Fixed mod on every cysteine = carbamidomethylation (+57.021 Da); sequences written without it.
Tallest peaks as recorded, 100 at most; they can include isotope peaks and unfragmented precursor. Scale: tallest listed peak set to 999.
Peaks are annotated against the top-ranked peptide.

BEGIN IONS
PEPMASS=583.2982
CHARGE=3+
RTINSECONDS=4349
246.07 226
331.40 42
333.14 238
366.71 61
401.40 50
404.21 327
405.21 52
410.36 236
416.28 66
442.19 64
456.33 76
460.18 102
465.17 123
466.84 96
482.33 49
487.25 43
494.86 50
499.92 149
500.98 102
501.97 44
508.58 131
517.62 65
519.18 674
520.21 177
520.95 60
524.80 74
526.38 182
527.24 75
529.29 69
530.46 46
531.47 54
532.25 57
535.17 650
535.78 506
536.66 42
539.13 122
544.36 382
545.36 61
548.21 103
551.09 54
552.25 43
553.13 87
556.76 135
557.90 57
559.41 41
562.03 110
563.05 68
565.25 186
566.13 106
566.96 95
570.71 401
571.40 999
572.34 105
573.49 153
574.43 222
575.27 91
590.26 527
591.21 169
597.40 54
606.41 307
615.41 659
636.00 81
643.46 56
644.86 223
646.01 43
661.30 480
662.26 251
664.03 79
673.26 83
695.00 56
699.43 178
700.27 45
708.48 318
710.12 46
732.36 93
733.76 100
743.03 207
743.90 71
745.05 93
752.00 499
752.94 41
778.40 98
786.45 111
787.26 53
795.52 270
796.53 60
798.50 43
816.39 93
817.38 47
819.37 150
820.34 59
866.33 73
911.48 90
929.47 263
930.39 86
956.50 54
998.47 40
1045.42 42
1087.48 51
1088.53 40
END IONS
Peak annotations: 246.07: y2 +AR; 333.14: y3 +S; 404.21: y4 +A; 519.18: y5 +D; 590.26: y6 +A; 661.30: y7 +A; 732.36: y8 +A; 819.37: y9 +S; 410.36: y9++; 466.84: y10++ +L; 644.86: y13++ +QDL; 745.05: y15++ +TV; 795.52: y16++ +T; 460.18: b5; 816.39: b8 +QDL; 929.47: b9 +L; 465.17: b9++; 1087.48: b11 +SA; 544.36: b11++; 615.41: b13++ +AA; 673.26: b14++ +D; 708.48: b15++ +A; 752.00: b16++ +S; 442.19: b5-H2O; 911.48: b9-H2O; 998.47: b10-H2O; 499.92: b10-H2O++; 535.17: b11-H2O++; 570.71: b12-H2O++; 606.41: b13-H2O++; 699.43: b15-H2O++; 743.03: b16-H2O++; 778.40: b17-H2O++; 405.21: y4 isotope; 520.21: y5 isotope; 591.21: y6 isotope; 662.26: y7 isotope; 817.38: b8 isotope; 820.34: y9 isotope; 930.39: b9 isotope; 1088.53: b11 isotope
Peptide call: SATTVQDLLSAAADASAR
Conf.: 99%
Formula: C71H122N22O29
Calculated monoisotopic mass: 1746.8748 Da
Mass error: -1.2 ppm
Share of listed intensity explained: 61%
Precursor neutral mass: 1746.873 Da
Residues whose order the peaks leave open: S1-A2, T4-V5, Q6-L8, A17-R18

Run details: Protein digestion was performed with trypsin. Frag. method: CID. Fragment m/z values are accurate only to about 0.5.